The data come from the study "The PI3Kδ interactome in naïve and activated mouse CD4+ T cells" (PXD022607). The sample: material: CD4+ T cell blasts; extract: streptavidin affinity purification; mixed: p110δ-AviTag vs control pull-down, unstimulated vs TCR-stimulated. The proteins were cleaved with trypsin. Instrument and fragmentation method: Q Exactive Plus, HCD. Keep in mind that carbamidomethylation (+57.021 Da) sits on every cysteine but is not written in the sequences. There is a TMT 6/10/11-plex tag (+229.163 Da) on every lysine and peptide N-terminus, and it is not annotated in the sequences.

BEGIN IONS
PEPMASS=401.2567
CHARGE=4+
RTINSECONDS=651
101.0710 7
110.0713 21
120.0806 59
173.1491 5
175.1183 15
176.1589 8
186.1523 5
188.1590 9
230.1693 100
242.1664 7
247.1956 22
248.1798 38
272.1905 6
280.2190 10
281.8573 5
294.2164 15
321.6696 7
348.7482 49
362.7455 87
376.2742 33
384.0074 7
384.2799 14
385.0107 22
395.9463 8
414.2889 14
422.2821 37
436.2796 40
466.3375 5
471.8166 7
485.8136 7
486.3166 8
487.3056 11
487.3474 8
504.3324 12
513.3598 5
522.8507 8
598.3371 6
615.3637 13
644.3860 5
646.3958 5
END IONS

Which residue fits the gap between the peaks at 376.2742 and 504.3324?
The difference is 128.0582, which corresponds to glutamine (Q), residue mass 128.0586.

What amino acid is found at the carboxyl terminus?
K, lysine.

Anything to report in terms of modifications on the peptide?
No, there is none to report.

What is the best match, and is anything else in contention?
KHFVQQK
Posterior probability: 0.99
Alternatives: none found

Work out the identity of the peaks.
m/z 376.2742: y1
m/z 504.3324: y2
m/z 294.2164: b1++
m/z 362.7455: b2++
m/z 242.1664: b2+++
m/z 436.2796: b3++
m/z 485.8136: b4++
m/z 487.3056: y2-NH3
m/z 615.3637: y3-NH3
m/z 101.0710: Q immonium
m/z 110.0713: H immonium
m/z 120.0806: F immonium
m/z 230.1693: intact tag
m/z 486.3166: b4++ isotope